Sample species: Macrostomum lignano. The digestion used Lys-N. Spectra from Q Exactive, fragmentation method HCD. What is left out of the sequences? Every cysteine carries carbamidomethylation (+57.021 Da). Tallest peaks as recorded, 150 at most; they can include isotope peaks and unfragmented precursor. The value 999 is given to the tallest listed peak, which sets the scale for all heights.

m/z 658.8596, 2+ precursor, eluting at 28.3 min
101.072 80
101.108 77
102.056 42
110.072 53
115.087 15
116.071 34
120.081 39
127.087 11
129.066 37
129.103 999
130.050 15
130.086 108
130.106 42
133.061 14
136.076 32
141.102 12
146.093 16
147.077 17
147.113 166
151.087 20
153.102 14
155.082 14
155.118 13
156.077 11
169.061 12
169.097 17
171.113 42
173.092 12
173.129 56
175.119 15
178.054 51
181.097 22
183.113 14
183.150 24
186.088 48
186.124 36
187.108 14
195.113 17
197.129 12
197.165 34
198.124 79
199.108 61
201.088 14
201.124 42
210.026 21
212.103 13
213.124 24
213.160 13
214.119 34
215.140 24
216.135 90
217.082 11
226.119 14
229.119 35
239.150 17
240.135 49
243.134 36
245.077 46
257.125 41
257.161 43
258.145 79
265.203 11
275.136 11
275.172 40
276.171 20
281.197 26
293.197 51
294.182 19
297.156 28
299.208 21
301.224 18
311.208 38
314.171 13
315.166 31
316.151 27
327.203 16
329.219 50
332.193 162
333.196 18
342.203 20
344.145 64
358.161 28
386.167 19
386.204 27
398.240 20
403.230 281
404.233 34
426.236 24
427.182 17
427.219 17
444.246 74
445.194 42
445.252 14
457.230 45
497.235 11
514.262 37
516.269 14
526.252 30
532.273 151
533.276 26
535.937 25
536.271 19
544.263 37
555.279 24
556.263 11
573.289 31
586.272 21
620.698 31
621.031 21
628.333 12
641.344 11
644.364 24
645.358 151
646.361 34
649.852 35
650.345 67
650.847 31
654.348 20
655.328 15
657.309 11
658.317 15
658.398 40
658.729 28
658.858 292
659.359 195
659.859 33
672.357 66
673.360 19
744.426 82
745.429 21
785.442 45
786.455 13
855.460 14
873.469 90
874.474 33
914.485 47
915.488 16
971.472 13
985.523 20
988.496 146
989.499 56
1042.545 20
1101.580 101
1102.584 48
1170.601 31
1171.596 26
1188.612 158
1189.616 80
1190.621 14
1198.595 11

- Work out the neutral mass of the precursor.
  With 1.00728 as the proton mass, (m/z − 1.00728) × 2 = 1315.705 Da.

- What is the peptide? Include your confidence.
  KSIDEVIEAGQK (0.99)

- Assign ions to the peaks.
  {"147.113": "y1", "275.172": "y2", "332.193": "y3", "403.230": "y4", "532.273": "y5", "645.358": "y6", "744.426": "y7", "873.469": "y8", "988.496": "y9", "1101.580": "y10", "1188.612": "y11", "216.135": "b2", "329.219": "b3", "444.246": "b4", "573.289": "b5", "672.357": "b6", "785.442": "b7", "914.485": "b8", "985.523": "b9", "1042.545": "b10", "1170.601": "b11", "129.103": "y1-H2O", "130.086": "y1-NH3", "257.161": "y2-H2O", "258.145": "y2-NH3", "315.166": "y3-NH3", "386.204": "y4-NH3", "514.262": "y5-H2O", "628.333": "y6-NH3", "855.460": "y8-H2O", "971.472": "y9-NH3", "198.124": "b2-H2O", "199.108": "b2-NH3", "311.208": "b3-H2O", "426.236": "b4-H2O", "427.219": "b4-NH3", "555.279": "b5-H2O", "556.263": "b5-NH3", "654.348": "b6-H2O", "655.328": "b6-NH3", "101.108": "a1", "301.224": "a3", "644.364": "a6", "649.852": "parent-H2O 2+", "650.345": "parent-NH3 2+", "658.858": "parent 2+", "129.066": "internal AG", "173.092": "internal EA-CO", "173.129": "internal SI-CO", "183.113": "internal SI-H2O", "186.088": "internal GQ", "201.088": "internal EA", "201.124": "internal SI", "213.160": "internal VI", "215.140": "internal IE-CO", "217.082": "internal DE-CO", "229.119": "internal ID", "243.134": "internal IE", "245.077": "internal DE", "257.125": "internal AGQ", "314.171": "internal IEA", "316.151": "internal SID", "342.203": "internal EVI", "344.145": "internal DEV", "358.161": "internal IDE", "386.167": "internal EAGQ", "445.194": "internal SIDE", "457.230": "internal IDEV", "101.072": "imm Q", "102.056": "imm E", "130.106": "y1-H2O 13C", "333.196": "y3 13C", "404.233": "y4 13C", "445.252": "b4 13C", "533.276": "y5 13C", "646.361": "y6 13C", "650.847": "parent-NH3 2+ 13C", "659.359": "parent 2+ 13C", "659.859": "parent 2+ 13C2", "673.360": "b6 13C", "745.429": "y7 13C", "874.474": "y8 13C", "915.488": "b8 13C", "989.499": "y9 13C", "1102.584": "y10 13C", "1171.596": "b11 13C", "1189.616": "y11 13C", "1190.621": "y11 13C2"}

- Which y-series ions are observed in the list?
  y1, y2, y3, y4, y5, y6, y7, y8, y9, y10 and y11.

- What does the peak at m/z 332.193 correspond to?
  For m/z 332.193, the assignment is y3: the last 3 residues (GQK), charge 1+.

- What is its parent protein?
  Large ribosomal subunit protein P2 (BOX15_Mlig024093g1, A0A267EPU5), residues 69 to 80; number of other genes with the same peptide: 1.

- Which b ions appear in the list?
  b2, b3, b4, b5, b6, b7, b8, b9, b10 and b11.